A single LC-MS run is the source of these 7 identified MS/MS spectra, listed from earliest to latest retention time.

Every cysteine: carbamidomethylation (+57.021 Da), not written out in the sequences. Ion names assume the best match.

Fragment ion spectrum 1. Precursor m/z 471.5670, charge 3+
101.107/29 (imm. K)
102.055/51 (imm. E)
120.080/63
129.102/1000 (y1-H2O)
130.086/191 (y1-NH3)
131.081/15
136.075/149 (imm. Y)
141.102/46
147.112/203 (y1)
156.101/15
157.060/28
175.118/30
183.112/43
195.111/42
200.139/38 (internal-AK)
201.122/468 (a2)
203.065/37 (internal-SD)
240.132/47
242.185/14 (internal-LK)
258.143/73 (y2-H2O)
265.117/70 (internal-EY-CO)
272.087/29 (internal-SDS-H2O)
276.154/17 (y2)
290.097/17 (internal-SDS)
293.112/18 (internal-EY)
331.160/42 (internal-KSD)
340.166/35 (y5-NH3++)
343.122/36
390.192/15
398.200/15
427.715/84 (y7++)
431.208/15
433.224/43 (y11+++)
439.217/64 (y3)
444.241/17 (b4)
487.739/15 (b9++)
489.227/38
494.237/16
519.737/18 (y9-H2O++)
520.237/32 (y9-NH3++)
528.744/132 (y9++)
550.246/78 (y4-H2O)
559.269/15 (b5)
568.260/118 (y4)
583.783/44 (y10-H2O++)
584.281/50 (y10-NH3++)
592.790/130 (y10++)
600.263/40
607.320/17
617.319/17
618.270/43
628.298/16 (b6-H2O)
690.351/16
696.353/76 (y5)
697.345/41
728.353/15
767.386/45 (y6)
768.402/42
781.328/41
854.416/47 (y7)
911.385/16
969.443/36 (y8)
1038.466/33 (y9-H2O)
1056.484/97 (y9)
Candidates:
* DLKSDSAKEYEK	99%
Modified residues: none | Calculated mass: 1411.6831 Da | Backbone bonds with an ion: 11 of 11 | Species: Mytilus edulis | Residues whose order the peaks leave open: none

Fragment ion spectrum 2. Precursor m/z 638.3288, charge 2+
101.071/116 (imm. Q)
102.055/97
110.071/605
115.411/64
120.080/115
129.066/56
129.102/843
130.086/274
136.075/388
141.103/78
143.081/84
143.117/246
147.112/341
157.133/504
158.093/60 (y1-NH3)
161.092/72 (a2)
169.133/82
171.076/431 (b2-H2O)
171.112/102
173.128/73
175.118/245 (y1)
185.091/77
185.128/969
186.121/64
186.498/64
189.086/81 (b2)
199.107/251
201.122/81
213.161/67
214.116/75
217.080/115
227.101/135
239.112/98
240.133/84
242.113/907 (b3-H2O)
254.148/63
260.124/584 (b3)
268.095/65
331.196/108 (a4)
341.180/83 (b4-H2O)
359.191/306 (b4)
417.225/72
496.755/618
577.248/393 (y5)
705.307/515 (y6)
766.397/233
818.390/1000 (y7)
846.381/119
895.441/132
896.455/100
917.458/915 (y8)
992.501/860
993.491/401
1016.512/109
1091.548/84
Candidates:
* STAVVLQCAGNR	99%
Modified residues: only the fixed ones | Calculated mass: 1274.6401 Da | Backbone bonds with an ion: 7 of 11 | Residues whose order the peaks leave open: S1-T2, C8-N11

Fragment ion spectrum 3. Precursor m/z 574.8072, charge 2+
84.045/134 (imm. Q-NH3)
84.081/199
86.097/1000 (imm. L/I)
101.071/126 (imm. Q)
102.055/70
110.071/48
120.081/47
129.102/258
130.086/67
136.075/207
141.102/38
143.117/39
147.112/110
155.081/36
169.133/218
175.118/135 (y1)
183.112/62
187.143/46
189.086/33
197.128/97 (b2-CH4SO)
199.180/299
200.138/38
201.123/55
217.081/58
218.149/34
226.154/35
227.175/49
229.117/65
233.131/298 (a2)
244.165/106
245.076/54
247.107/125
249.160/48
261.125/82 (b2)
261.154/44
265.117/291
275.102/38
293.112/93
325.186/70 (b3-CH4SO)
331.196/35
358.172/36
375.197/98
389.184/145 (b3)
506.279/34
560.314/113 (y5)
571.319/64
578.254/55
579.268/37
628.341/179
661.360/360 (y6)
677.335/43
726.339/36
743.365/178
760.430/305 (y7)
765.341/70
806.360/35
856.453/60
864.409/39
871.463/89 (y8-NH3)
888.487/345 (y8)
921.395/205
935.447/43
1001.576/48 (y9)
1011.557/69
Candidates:
* M(ox)LQVTSNALR	99%
Modified residues: oxidation on M1 | Calculated mass: 1147.6019 Da | Backbone bonds with an ion: 6 of 9 | Species: Mytilus edulis | Residues whose order the peaks leave open: S6-L9

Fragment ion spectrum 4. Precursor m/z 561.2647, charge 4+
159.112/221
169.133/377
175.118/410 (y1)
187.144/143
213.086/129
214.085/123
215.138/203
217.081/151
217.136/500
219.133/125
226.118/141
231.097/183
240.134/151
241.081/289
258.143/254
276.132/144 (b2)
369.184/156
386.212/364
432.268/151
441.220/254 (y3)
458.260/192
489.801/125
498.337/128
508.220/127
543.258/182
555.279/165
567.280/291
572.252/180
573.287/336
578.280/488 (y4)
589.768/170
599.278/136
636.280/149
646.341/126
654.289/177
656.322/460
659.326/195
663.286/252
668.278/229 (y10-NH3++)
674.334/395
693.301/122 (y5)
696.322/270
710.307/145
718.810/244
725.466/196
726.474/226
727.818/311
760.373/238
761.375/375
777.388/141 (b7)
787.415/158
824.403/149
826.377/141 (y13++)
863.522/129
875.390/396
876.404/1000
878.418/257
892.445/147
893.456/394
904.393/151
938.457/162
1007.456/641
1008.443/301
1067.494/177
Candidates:
* FQTTIGEIQQQM(ox)QDHHER	90%
Modified residues: oxidation on M12 | Calculated mass: 2241.0233 Da | Backbone bonds with an ion: 7 of 17 | Species: Mytilus edulis | Residues whose order the peaks leave open: F1-Q2, T3-I5, G6-E7, I8-Q13, H16-E17

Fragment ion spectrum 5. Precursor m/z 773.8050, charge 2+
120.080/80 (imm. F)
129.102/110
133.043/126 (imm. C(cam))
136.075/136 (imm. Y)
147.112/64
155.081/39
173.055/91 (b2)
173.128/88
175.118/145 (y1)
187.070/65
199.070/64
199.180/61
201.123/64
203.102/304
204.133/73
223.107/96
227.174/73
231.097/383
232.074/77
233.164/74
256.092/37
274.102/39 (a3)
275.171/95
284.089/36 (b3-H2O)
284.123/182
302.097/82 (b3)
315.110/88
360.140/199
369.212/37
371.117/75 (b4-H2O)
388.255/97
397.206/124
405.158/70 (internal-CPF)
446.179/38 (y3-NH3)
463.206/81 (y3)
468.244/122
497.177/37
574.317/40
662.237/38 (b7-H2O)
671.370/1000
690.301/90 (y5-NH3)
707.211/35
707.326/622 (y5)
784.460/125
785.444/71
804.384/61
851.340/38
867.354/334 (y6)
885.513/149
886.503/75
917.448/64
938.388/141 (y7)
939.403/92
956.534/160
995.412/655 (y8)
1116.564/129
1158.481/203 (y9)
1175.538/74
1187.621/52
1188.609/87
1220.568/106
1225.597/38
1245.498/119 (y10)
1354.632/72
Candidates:
* DGESYGACPFCQR	99%
Modified residues: only the fixed ones | Calculated mass: 1545.5977 Da | Backbone bonds with an ion: 9 of 12 | Species: Mytilus edulis | Residues whose order the peaks leave open: D1-G2, P9-F10, C11-Q12

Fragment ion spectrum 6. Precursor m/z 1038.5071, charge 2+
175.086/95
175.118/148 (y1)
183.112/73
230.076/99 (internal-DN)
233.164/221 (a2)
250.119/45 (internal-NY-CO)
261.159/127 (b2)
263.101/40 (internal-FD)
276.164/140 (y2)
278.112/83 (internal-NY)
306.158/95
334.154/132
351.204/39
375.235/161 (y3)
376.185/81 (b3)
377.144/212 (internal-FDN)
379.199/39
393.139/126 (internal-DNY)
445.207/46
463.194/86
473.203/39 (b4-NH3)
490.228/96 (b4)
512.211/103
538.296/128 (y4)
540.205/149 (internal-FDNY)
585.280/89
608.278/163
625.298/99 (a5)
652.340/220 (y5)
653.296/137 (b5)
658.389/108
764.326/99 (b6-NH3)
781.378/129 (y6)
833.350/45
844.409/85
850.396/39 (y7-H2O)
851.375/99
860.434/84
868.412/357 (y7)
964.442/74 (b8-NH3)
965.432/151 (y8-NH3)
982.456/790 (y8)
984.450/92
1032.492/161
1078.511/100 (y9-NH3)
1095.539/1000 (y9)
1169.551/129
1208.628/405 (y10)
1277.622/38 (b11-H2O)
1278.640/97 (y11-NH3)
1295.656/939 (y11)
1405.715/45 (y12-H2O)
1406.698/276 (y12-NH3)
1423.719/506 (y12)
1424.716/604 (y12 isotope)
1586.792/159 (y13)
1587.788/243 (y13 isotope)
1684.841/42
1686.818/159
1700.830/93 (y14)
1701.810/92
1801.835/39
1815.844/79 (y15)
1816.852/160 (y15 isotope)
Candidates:
* IFDNYQSLLNSENYVTR	99%
Modified residues: none | Calculated mass: 2074.9960 Da | Backbone bonds with an ion: 15 of 16 | Species: Mytilus edulis | Residues whose order the peaks leave open: I1-F2

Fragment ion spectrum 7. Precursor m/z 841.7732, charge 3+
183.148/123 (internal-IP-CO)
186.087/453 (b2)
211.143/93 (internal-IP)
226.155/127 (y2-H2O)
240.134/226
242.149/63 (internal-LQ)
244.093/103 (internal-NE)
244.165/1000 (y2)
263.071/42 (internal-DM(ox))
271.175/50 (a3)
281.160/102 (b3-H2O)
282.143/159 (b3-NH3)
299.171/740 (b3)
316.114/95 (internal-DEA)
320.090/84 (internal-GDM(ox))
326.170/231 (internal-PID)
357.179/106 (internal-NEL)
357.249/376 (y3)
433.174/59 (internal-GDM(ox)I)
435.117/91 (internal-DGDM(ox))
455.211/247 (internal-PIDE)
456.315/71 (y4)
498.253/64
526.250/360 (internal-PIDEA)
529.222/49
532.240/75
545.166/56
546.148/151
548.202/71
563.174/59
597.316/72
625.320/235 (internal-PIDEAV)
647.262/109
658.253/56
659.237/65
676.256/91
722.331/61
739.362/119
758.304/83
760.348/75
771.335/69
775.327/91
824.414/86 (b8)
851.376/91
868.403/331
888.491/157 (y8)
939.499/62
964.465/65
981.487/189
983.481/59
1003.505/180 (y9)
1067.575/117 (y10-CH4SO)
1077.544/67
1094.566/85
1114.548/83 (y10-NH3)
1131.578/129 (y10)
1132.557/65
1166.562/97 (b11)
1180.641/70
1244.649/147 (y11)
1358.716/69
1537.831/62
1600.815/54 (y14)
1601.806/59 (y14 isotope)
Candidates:
* NAIPIDEAVNELLQDGDM(ox)IVIPK	99%
Modified residues: oxidation on M18 | Calculated mass: 2522.2938 Da | Backbone bonds with an ion: 12 of 22 | Species: Mytilus edulis | Residues whose order the peaks leave open: N1-A2, P4-A8, N10-E11, G16-I19, P22-K23

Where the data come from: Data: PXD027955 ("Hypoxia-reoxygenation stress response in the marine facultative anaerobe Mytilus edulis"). Sample source (organism): Mytilus edulis. Recorded for this sample: material: digestive gland mitochondria; extract: phosphoprotein enrichment; treatment: normoxic control. Proteins were digested with trypsin. Source instrument: Q Exactive.